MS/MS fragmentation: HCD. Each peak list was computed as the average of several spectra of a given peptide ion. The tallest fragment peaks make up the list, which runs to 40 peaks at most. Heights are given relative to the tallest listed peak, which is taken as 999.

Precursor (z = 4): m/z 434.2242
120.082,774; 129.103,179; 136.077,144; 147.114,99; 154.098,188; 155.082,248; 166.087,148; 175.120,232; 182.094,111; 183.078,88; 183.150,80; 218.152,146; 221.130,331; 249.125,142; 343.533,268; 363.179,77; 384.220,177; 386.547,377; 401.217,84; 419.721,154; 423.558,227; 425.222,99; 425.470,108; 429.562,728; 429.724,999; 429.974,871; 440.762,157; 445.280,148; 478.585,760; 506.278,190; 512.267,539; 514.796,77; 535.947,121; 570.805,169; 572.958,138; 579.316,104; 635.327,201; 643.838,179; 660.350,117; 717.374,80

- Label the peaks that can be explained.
  175.120  y1 +R
401.217  y3 +PE
514.796  y8²⁺
343.533  y8³⁺
579.316  y9²⁺ +E
386.547  y9³⁺
643.838  y10²⁺ +E
429.562  y10³⁺
717.374  y11²⁺ +F
478.585  y11³⁺
512.267  y12³⁺ +T
535.947  y13³⁺ +A
384.220  y6-NH3²⁺
440.762  y7-NH3²⁺
506.278  y8-NH3²⁺
570.805  y9-NH3²⁺
635.327  y10-NH3²⁺
182.094  b2-H2O
183.078  b2-NH3
429.724  parent-H2O⁴⁺
429.974  parent-NH3⁴⁺
221.130  internal TF-CO
249.125  internal TF
120.082  imm(F)

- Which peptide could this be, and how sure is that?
  QATFEEMIARRPER 0.99

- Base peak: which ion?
  Assignment for m/z 429.724: parent-H2O⁴⁺, i.e. the whole peptide after loss of water.

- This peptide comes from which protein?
  Large ribosomal subunit protein uL13 (rplM, P0AA10), residues 86 to 99.